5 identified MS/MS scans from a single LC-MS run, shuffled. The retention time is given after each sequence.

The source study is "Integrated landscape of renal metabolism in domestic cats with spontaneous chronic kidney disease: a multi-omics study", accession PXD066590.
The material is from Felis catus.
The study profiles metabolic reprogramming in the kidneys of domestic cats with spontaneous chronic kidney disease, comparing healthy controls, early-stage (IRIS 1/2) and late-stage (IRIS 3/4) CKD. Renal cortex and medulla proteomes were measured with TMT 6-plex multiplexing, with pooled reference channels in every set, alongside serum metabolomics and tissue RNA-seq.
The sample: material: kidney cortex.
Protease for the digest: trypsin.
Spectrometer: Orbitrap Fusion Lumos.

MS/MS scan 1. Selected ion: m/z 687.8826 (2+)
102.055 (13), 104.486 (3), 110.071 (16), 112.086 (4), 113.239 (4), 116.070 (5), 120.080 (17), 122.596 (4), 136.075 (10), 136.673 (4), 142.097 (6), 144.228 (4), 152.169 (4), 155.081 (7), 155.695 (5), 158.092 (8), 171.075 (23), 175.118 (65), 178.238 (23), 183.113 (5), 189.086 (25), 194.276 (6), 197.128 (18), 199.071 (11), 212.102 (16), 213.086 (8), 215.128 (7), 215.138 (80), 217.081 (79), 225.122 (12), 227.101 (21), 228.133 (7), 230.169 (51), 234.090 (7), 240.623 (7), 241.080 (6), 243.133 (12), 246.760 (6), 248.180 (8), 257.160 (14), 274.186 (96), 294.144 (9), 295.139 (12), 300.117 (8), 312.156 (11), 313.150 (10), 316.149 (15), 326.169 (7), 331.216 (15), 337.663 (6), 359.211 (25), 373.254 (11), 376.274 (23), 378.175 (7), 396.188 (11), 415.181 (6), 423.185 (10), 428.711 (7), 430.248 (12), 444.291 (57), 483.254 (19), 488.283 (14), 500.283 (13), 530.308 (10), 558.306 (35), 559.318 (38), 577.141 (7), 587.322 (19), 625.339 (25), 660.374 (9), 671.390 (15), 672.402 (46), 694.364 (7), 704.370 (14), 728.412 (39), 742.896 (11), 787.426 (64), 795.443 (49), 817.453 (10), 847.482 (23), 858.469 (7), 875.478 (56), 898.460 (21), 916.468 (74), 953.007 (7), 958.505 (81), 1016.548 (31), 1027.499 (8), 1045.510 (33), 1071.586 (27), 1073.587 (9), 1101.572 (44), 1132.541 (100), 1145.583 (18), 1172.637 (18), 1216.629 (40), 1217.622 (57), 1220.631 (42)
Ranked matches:
#1 [+229.1629]-EAQIGFPEVR	almost certain
Interpreted peaks: E immonium = 102.06; R-NH3 immonium = 112.09; F immonium = 120.08; y1-NH3 = 158.09; y1 = 175.12; tag ion = 230.17; y2-NH3 = 257.16; y2 = 274.19; int PEV = 326.17; a1 = 331.22; b1 = 359.21; b2 = 430.25; y4-NH3 = 483.25; y4 = 500.28; a3 = 530.31; b3 = 558.31; b4 = 671.39; y6 = 704.37; b5 = 728.41; y7 = 817.45; a6 = 847.48; b6 = 875.48; y9 = 1016.55; b8 = 1101.57
RT (min): 82.8

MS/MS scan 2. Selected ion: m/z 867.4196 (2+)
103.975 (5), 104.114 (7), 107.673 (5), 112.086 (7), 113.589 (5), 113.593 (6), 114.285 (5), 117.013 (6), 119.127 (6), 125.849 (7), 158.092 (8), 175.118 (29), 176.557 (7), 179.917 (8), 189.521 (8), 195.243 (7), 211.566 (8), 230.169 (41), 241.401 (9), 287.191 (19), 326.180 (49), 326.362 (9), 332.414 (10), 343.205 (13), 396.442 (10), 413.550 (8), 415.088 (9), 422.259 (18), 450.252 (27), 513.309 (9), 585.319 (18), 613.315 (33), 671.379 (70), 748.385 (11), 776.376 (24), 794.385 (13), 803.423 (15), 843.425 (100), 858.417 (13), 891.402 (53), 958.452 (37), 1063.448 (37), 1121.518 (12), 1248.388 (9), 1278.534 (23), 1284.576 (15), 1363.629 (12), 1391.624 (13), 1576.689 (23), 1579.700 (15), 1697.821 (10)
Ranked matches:
#1 [+229.1629]-GYYYN[+0.9840]GDSAGLPAR	almost certain
Interpreted peaks: R-NH3 immonium = 112.09; y1-NH3 = 158.09; y1 = 175.12; tag ion = 230.17; b1 = 287.19; y3-NH3 = 326.18; y3 = 343.21; a2 = 422.26; b2 = 450.25; y5 = 513.31; a3 = 585.32; b3 = 613.32; y7 = 671.38; a4 = 748.39; b4 = 776.38; y9 = 843.43; b5 = 891.40; y10 = 958.45; b7 = 1063.45; y11 = 1121.52; b10 = 1278.53; y12 = 1284.58; a11 = 1363.63; b11 = 1391.62
RT (min): 69.4

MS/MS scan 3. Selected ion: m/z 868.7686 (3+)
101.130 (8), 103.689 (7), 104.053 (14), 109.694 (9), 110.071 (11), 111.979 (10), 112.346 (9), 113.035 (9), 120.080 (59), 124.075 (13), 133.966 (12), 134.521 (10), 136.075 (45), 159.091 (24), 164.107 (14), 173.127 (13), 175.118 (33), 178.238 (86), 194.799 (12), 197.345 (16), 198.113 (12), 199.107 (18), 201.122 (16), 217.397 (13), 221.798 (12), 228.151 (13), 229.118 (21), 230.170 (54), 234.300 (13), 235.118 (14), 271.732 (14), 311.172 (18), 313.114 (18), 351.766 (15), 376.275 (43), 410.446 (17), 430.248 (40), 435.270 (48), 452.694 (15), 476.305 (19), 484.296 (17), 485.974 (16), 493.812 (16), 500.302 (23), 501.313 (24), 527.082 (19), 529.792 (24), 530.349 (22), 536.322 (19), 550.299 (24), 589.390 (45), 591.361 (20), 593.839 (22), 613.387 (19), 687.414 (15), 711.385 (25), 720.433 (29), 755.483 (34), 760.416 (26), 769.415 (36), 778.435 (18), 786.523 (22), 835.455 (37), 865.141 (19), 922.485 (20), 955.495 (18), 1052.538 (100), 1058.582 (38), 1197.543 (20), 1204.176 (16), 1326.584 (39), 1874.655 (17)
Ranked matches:
#1 [+229.1629]-VFIMDSC[+57.0215]DELIPEYLN[+0.9840]FIR	almost certain
Interpreted peaks: M immonium = 104.05; F immonium = 120.08; Y immonium = 136.08; y1 = 175.12; tag ion = 230.17; y3 = 435.27; b2 = 476.31; y4 = 550.30; b3 = 589.39; b4 = 720.43; b5 = 835.46; b6 = 922.49; y7 = 955.50; y8 = 1052.54; b8 = 1197.54; b9 = 1326.58
RT (min): 164.0

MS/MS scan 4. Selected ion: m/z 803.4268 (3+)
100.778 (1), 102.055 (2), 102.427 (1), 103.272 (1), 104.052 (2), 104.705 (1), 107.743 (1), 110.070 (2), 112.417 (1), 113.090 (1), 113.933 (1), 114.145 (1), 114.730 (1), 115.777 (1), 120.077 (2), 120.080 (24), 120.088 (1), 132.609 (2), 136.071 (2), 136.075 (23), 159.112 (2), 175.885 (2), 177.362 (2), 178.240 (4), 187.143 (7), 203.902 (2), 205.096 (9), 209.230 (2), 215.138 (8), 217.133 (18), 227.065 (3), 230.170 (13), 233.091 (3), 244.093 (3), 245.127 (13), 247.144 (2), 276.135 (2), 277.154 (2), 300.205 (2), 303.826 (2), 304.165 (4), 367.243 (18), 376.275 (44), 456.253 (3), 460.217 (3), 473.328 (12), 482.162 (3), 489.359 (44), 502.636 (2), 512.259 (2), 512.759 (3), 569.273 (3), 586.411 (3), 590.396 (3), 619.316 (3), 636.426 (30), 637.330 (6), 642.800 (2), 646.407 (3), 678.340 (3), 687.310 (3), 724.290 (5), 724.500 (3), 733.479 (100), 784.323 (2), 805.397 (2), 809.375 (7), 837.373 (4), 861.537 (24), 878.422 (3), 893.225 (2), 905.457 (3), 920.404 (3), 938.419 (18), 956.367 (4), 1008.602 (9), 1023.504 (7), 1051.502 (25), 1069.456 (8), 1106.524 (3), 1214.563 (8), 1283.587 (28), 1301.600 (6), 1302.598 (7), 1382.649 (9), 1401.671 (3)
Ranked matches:
#1 TLIGDHGDELYSVFGAPFLK[+229.1629]	almost certain
Interpreted peaks: E immonium = 102.06; H immonium = 110.07; F immonium = 120.08; Y immonium = 136.08; a2 = 187.14; int FG = 205.10; b2 = 215.14; int PF-CO = 217.13; tag ion = 230.17; int PF = 245.13; int VF = 247.14; int FGA = 276.14; int LY = 277.15; int VFG = 304.17; y4++ = 367.24; y1 = 376.28; y2 = 489.36; b6-H2O = 619.32; y3 = 636.43; b6 = 637.33; y4 = 733.48; b8 = 809.38; y6 = 861.54; b9-H2O = 920.40; b9 = 938.42; y7 = 1008.60; a10 = 1023.50; b10 = 1051.50; b11 = 1214.56; b12-H2O = 1283.59; b12 = 1301.60; b12 isotope = 1302.60; b13-H2O = 1382.65
RT (min): 149.9

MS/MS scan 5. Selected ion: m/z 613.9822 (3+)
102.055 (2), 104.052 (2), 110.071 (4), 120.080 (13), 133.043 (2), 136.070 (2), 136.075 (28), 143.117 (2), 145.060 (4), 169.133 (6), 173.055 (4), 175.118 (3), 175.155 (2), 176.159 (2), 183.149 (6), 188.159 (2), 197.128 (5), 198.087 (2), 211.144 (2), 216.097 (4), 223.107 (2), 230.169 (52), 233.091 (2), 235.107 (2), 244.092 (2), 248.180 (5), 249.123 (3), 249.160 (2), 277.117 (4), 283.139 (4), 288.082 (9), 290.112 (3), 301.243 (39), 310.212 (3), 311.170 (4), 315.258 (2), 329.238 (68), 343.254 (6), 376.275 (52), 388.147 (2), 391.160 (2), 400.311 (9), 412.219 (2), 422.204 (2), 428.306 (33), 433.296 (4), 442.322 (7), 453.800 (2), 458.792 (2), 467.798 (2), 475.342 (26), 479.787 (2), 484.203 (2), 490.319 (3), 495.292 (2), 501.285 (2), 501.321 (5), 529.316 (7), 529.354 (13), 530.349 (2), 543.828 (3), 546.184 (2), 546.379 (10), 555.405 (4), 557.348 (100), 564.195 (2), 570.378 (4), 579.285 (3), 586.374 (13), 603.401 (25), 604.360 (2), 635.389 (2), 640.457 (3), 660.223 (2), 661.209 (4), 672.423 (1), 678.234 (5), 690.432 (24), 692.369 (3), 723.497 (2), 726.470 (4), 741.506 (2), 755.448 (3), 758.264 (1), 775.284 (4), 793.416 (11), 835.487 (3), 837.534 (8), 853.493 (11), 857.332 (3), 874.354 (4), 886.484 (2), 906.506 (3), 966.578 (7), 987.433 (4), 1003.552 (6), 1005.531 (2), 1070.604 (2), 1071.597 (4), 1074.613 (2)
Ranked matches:
#1 DGDFENPVLYSGAVK[+229.1629]	almost certain
Interpreted peaks: E immonium = 102.06; F immonium = 120.08; Y immonium = 136.08; a2 = 145.06; b2 = 173.06; int SGA-H2O = 198.09; int SGA = 216.10; tag ion = 230.17; b3 = 288.08; int PVL = 310.21; int NPV = 311.17; y1 = 376.28; int FEN = 391.16; y2 = 475.34; y3-NH3 = 529.35; b5-H2O = 546.18; y3 = 546.38; b5 = 564.20; y4-NH3 = 586.37; y4 = 603.40; b6-H2O = 660.22; b6-NH3 = 661.21; y5-H2O = 672.42; b6 = 678.23; y5 = 690.43; b7-NH3 = 758.26; b7 = 775.28; y6-H2O = 835.49; y6 = 853.49; b8-NH3 = 857.33; b8 = 874.35; y7 = 966.58; b9 = 987.43
RT (min): 122.1